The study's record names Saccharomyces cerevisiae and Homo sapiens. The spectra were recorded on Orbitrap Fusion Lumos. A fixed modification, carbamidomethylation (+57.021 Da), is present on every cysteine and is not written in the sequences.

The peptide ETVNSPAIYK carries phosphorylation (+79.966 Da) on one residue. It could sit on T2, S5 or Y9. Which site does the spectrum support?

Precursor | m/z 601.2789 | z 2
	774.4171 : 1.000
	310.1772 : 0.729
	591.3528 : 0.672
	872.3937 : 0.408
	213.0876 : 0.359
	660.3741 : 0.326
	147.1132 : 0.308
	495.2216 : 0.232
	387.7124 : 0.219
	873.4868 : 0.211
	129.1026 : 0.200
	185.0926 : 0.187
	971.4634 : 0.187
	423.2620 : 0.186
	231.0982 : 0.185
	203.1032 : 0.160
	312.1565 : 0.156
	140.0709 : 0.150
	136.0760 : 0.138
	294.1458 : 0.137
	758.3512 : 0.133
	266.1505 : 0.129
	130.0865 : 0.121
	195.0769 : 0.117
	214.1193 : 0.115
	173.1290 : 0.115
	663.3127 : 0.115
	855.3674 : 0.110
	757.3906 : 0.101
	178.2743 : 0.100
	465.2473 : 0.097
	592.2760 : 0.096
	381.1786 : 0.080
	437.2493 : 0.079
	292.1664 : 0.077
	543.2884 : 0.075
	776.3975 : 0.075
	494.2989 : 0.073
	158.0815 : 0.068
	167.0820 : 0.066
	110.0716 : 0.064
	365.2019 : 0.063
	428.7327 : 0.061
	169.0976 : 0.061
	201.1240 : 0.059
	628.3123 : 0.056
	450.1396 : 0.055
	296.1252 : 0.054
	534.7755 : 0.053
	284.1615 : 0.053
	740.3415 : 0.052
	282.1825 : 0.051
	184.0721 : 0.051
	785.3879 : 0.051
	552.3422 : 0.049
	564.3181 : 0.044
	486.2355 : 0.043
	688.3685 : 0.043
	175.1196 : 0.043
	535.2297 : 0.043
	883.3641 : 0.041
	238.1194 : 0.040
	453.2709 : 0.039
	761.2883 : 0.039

Ion(s) b(2) at 231.0982, y(7) at 872.3937 and y(8) at 971.4634: match for S5, no match for T2. Agreement with y(2) at 310.1772, y(3) at 423.2620 and y(5) at 591.3528 is found for S5 but not for Y9. Result: site S5, ETVNS(ph)PAIYK.

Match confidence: 99%
Assigned peaks:
* 129.1026 = y(1)-H2O
* 130.0865 = y(1)-NH3
* 136.0760 = immonium Y
* 147.1132 = y(1)
* 169.0976 = int(PA)
* 173.1290 = int(TV-CO)
* 201.1240 = int(TV)
* 203.1032 = a(2)
* 213.0876 = b(2)-H2O
* 214.1193 = int(VN)
* 231.0982 = b(2)
* 282.1825 = int(PAI)
* 292.1664 = y(2)-H2O
* 310.1772 = y(2)
* 312.1565 = b(3)-H2O
* 387.7124 = y(7)-H3PO4²⁺
* 423.2620 = y(3)
* 437.2493 = y(8)-H3PO4²⁺
* 450.1396 = int(NS(ph)PA)
* 486.2355 = y(8)²⁺
* 494.2989 = y(4)
* 591.3528 = y(5)
* 592.2760 = parent-H2O²⁺
* 660.3741 = y(6)-H3PO4
* 740.3415 = y(6)-H2O
* 758.3512 = y(6)
* 761.2883 = b(7)-H2O
* 774.4171 = y(7)-H3PO4
* 855.3674 = y(7)-NH3
* 872.3937 = y(7)
* 873.4868 = y(8)-H3PO4
* 971.4634 = y(8)